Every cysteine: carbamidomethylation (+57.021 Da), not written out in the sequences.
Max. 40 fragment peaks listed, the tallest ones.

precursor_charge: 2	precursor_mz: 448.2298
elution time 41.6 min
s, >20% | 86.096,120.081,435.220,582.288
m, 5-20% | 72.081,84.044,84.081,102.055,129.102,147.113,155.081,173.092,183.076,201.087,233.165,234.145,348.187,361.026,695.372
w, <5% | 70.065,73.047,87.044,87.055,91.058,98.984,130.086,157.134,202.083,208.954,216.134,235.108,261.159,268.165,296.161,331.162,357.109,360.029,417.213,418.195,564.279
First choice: EALFSNSK (firm)
Mods: none
Calculated mass: 894.4447 Da
Precursor error: +0.4 ppm
Backbone bonds with an ion: 6 of 7
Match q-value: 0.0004
Marked peaks: 147.113 y1, 234.145 y2, 348.187 y3, 435.220 y4, 582.288 y5, 695.372 y6, 201.087 b2, 129.102 y1-18, 130.086 y1-17, 216.134 y2-18, 331.162 y3-17, 417.213 y4-18, 418.195 y4-17, 564.279 y5-18, 183.076 b2-18, 296.161 b3-18, 102.055 a1, 173.092 a2, 202.083 int SN, 233.165 int LF-28, 235.108 int FS, 261.159 int LF, 84.044 immonium E-18, 84.081 immonium K-17, 86.096 immonium L/I, 87.055 immonium N, 120.081 immonium F

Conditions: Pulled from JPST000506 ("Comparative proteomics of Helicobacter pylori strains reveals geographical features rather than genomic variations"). Recorded for this sample: organism: Helicobacter pylori. The sample was digested using trypsin.